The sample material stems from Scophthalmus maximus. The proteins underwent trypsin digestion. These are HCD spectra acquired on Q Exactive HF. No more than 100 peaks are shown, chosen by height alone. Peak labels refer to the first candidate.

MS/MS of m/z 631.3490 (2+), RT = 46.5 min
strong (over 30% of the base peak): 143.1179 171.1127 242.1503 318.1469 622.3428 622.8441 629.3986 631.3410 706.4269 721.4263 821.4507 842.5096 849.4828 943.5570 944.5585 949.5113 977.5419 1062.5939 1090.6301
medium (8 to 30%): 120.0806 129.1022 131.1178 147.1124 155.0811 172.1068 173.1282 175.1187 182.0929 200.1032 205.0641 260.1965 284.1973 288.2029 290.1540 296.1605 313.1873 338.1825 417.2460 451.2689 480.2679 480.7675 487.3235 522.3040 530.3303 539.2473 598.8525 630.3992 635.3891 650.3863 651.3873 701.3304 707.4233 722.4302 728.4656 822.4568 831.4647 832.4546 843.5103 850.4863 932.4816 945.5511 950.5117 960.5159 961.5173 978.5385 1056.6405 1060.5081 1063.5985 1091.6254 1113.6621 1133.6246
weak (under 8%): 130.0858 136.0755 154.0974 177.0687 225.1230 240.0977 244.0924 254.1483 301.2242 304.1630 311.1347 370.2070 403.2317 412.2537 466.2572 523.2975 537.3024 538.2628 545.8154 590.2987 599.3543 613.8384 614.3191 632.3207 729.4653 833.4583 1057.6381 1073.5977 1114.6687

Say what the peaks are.
imm Y (136.0755) | a2 (172.1068) | y1 (175.1187) | b2-H2O (182.0929) | b2 (200.1032) | b3-NH3 (296.1605) | b3 (313.1873) | y2 (338.1825) | y3 (451.2689) | y8-H2O 2+ (466.2572) | y4 (522.3040) | b5-H2O (538.2628) | b5-NH3 (539.2473) | precursor-H2O 2+ (622.3428) | precursor-H2O 2+ iso1 (622.8441) | y5 (635.3891) | y6 (706.4269) | y7 (821.4507) | y7 iso1 (822.4568) | y8-NH3 (932.4816) | y8 (949.5113) | y8 iso1 (950.5117) | y9 (1062.5939) | y9 iso1 (1063.5985) | y10 (1133.6246)

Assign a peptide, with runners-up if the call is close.
#1 QALQDALALYR: 99%
Further peaks fit a co-eluting peptide: AVLQQAYNILK, charge 2, m/z 630.87; its peaks: y1 (147.1124) | b2 (171.1127) | y2 (260.1965) | b3 (284.1973) | b4 (412.2537) | y4 (487.3235) | y5 (650.3863) | y6 (721.4263) | y7 (849.4828) | y8 (977.5419) | y9 (1090.6301)